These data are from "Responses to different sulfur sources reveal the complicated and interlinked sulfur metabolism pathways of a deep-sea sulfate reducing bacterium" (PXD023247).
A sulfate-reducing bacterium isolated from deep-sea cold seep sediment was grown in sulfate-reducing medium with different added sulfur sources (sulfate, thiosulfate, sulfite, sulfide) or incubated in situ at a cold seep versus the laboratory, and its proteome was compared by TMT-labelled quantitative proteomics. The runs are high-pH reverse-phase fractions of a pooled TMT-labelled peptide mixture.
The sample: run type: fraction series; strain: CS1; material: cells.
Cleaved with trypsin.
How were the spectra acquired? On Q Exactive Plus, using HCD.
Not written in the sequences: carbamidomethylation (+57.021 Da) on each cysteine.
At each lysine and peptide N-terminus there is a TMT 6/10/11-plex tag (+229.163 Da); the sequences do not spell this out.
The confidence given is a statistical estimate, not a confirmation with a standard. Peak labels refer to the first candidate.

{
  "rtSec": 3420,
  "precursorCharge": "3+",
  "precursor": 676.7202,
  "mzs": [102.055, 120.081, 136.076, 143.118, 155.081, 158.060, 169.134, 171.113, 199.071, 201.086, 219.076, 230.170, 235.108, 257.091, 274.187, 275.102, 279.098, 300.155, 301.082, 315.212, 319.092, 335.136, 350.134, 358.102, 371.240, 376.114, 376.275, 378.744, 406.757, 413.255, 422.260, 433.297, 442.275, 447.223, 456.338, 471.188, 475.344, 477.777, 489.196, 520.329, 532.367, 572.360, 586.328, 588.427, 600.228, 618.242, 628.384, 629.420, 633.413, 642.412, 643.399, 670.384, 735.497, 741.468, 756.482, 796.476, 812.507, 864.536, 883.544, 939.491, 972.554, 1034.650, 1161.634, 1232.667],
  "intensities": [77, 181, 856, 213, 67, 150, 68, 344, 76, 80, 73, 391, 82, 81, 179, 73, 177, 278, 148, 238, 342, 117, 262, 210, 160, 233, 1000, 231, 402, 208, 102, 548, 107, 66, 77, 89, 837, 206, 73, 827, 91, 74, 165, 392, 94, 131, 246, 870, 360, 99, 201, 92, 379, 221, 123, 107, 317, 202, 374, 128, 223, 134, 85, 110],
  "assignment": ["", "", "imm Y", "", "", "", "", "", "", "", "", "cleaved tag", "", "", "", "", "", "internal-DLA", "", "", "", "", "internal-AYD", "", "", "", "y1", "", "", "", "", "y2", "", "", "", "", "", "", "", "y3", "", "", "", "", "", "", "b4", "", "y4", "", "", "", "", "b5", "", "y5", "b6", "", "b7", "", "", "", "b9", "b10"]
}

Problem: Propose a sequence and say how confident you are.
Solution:
1) GLLDLAAYDAYLSGK [99%]